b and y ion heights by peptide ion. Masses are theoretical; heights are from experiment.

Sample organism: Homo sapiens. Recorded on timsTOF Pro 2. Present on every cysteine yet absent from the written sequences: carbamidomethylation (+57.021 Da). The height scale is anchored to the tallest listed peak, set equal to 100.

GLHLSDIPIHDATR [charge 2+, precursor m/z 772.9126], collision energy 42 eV
mz:308.172, I:36, label:b3; mz:347.204, I:55, label:y3; mz:421.256, I:37, label:b4; mz:462.231, I:33, label:y4;
mz:508.288, I:33, label:b5; mz:599.290, I:24, label:y5; mz:623.315, I:36, label:b6; mz:712.374, I:21, label:y6;
mz:736.399, I:100, label:b7; mz:809.426, I:58, label:y7; mz:922.510, I:34, label:y8; mz:946.536, I:37, label:b9;
mz:1037.537, I:21, label:y9; mz:1124.569, I:37, label:y10; mz:1237.654, I:28, label:y11; mz:1269.659, I:33, label:b12

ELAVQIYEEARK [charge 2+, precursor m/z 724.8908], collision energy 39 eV
mz:303.214, I:71, label:y2; mz:314.171, I:56, label:b3; mz:374.251, I:49, label:y3; mz:413.239, I:20, label:b4;
mz:541.298, I:100, label:b5; mz:632.336, I:98, label:y5; mz:654.382, I:51, label:b6; mz:795.400, I:64, label:y6;
mz:817.445, I:60, label:b7; mz:908.484, I:86, label:y7; mz:946.488, I:60, label:b8; mz:1036.542, I:88, label:y8;
mz:1135.611, I:54, label:y9; mz:1206.648, I:45, label:y10; mz:1302.669, I:65, label:b11

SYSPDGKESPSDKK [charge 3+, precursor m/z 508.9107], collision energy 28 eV
mz:251.103, I:41, label:b2; mz:338.135, I:42, label:b3; mz:574.320, I:22, label:y5; mz:594.299, I:70, label:y11++;
mz:637.815, I:100, label:y12++; mz:719.346, I:43, label:y13++; mz:790.394, I:28, label:y7; mz:918.489, I:70, label:y8;
mz:975.511, I:100, label:y9; mz:1090.537, I:36, label:y10

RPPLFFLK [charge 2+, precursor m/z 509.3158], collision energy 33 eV
mz:260.197, I:18, label:y2; mz:351.214, I:13, label:b3; mz:407.265, I:25, label:y3; mz:464.298, I:20, label:b4;
mz:554.334, I:19, label:y4; mz:611.366, I:100, label:b5; mz:667.418, I:19, label:y5; mz:758.435, I:31, label:b6;
mz:764.471, I:17, label:y6; mz:861.523, I:25, label:y7; mz:871.519, I:33, label:b7

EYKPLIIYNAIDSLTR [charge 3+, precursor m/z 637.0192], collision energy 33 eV
mz:421.208, I:61, label:b3; mz:476.283, I:26, label:y4; mz:510.792, I:36, label:b8++; mz:591.310, I:47, label:y5;
mz:603.332, I:24, label:b10++; mz:631.345, I:26, label:b5; mz:704.394, I:29, label:y6; mz:744.429, I:36, label:b6;
mz:775.431, I:75, label:y7; mz:857.513, I:35, label:b7; mz:889.474, I:100, label:y8; mz:1020.576, I:37, label:b8;
mz:1052.537, I:28, label:y9; mz:1134.619, I:38, label:b9; mz:1205.656, I:41, label:b10; mz:1278.705, I:6, label:y11

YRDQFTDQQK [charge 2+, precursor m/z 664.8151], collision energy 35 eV
mz:320.172, I:60, label:b2; mz:403.230, I:81, label:y3; mz:563.257, I:100, label:b4; mz:619.305, I:19, label:y5;
mz:710.326, I:63, label:b5; mz:811.373, I:42, label:b6; mz:926.400, I:58, label:b7; mz:1009.458, I:68, label:y8;
mz:1054.459, I:42, label:b8; mz:1165.560, I:39, label:y9; mz:1182.517, I:44, label:b9

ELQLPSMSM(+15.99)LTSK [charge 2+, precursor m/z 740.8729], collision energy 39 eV
mz:371.193, I:41, label:b3; mz:484.277, I:55, label:b4; mz:682.344, I:66, label:y6; mz:799.402, I:100, label:b7;
mz:813.384, I:55, label:y7; mz:900.417, I:58, label:y8; mz:997.469, I:63, label:y9; mz:1110.553, I:42, label:y10;
mz:1238.612, I:8, label:y11

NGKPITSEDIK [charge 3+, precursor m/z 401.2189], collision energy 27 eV
mz:130.602, I:5, label:y2++; mz:260.197, I:25, label:y2; mz:300.167, I:39, label:b3; mz:375.224, I:33, label:y3;
mz:451.745, I:13, label:y8++; mz:504.266, I:47, label:y4; mz:510.303, I:37, label:b5; mz:591.298, I:48, label:y5;
mz:611.351, I:13, label:b6; mz:692.346, I:100, label:y6; mz:805.430, I:38, label:y7; mz:902.483, I:31, label:y8

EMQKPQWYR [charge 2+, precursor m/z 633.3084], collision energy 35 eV
mz:524.262, I:61, label:y3; mz:652.320, I:100, label:y4; mz:742.355, I:61, label:b6; mz:749.373, I:69, label:y5;
mz:877.468, I:11, label:y6; mz:1005.526, I:69, label:y7